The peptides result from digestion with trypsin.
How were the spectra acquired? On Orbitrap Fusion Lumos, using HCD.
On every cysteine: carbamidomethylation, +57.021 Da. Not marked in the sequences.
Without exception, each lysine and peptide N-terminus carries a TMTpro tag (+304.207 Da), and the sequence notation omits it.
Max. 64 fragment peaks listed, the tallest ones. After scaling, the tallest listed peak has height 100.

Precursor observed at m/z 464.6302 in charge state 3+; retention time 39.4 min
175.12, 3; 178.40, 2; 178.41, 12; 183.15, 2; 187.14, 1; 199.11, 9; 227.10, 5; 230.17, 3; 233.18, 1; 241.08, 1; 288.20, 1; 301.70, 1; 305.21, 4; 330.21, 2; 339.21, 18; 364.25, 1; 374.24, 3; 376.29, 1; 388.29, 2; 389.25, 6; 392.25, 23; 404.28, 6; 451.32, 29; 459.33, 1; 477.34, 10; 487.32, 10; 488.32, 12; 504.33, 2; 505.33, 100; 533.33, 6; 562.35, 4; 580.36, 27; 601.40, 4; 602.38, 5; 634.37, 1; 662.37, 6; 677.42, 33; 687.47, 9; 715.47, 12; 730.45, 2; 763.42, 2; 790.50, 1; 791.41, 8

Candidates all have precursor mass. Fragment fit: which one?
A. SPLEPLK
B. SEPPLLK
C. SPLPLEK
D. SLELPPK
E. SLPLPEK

E. Matched fragment ions of the b and y series: 4 for A, 2 for B, 5 for C, 4 for D and 9 for E.

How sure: near certain, 99%
Matched peaks:
int(PE-CO) 199.11
int(PE) 227.10
cleaved tag 305.21
y3-H2O^2 330.21
y3^2 339.21
a1 364.25
b1 392.25
y1 451.32
a2 477.34
b2-H2O 487.32
b2 505.33
y2-H2O 562.35
y2 580.36
b3 602.38
y3 677.42
a4 687.47
b4 715.47
y4 790.50